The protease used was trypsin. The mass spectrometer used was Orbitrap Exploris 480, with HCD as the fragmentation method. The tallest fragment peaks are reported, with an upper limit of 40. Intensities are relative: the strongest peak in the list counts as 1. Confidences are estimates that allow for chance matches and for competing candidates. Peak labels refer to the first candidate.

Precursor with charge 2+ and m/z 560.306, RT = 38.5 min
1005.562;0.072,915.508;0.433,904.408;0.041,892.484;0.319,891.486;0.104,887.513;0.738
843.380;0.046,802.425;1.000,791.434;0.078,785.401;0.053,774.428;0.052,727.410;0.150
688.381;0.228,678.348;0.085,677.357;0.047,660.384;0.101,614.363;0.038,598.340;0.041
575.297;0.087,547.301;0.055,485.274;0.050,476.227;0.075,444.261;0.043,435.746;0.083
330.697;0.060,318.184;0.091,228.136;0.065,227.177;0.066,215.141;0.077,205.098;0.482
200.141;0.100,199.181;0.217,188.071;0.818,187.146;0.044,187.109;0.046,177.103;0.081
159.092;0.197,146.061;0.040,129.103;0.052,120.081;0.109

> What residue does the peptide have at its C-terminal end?
W, that is, tryptophan.

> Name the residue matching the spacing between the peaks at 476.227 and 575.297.
A difference of 99.070 is observed; it matches valine (V), residue mass 99.068.

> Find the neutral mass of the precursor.
It is 1118.597 Da, since (m/z − 1.00728) × 2 gives that value.

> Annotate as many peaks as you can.
318.184 y(2)
205.098 b(2)
476.227 b(4)
575.297 b(5)
688.381 b(6)
802.425 b(7)
915.508 b(8)
785.401 b(7)-NH3
177.103 a(2)
547.301 a(5)
660.384 a(6)
774.428 a(7)
887.513 a(8)
200.141 internal IN-CO
228.136 internal IN
120.081 imm(F)
159.092 imm(W)

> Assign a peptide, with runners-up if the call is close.
GFDRVINIW
How sure: high

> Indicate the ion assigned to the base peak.
That's b(7) at m/z 802.425, in other words the first 7 residues (GFDRVIN), charge 1+.

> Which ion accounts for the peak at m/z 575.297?
The peak at m/z 575.297 is the ion b(5), which here means the first 5 residues (GFDRV), charge 1+.